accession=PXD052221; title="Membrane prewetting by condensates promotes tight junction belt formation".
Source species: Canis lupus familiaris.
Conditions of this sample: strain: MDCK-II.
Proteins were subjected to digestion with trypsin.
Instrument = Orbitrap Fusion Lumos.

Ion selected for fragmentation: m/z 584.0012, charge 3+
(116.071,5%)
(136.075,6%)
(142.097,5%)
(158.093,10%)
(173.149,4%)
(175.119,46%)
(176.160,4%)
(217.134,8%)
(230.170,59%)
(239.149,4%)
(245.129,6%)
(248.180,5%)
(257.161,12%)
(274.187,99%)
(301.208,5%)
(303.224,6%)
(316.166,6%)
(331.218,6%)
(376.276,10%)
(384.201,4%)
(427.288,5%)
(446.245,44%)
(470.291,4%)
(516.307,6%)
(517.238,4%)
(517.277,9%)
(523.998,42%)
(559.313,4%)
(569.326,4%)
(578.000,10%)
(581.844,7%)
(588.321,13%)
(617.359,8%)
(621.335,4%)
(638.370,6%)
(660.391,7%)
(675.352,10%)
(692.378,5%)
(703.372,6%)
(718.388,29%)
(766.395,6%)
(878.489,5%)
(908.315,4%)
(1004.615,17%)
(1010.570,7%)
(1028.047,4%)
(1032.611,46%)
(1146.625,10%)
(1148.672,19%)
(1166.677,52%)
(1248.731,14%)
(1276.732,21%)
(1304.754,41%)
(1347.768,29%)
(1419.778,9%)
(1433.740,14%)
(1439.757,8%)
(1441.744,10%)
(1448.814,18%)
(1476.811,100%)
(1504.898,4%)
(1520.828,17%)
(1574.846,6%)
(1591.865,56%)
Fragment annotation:
m/z 1476.811: b10
m/z 274.187: y2
m/z 230.170: cleaved tag
m/z 175.119: y1
m/z 1032.611: b6
m/z 446.245: b2
m/z 1304.754: y10
m/z 1347.768: b9
m/z 718.388: y6
m/z 1276.732: b8
m/z 1448.814: a10
m/z 1004.615: a6
m/z 1248.731: a8
m/z 588.321: b4
m/z 257.161: y2-NH3
m/z 675.352: b5
m/z 578.000: parent-H2O 3+
m/z 158.093: y1-NH3
m/z 1419.778: y11
m/z 517.277: b3
m/z 217.134: int. PF-CO
m/z 617.359: y9 2+
m/z 581.844: y8 2+
m/z 331.218: b1
m/z 245.129: int. PF
m/z 316.166: int. PFA
m/z 303.224: a1
m/z 621.335: y5
Suggested sequence: (+229.16)-TDAASK(+229.16)PFAEVR
Confidence: 99%
Modifications: a TMT 6/10/11-plex tag on the N-terminus and a TMT 6/10/11-plex tag on K6
Precursor mass error: -0.5 ppm
Backbone bonds with an ion: 11 of 11
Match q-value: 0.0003
Taxon: Canis lupus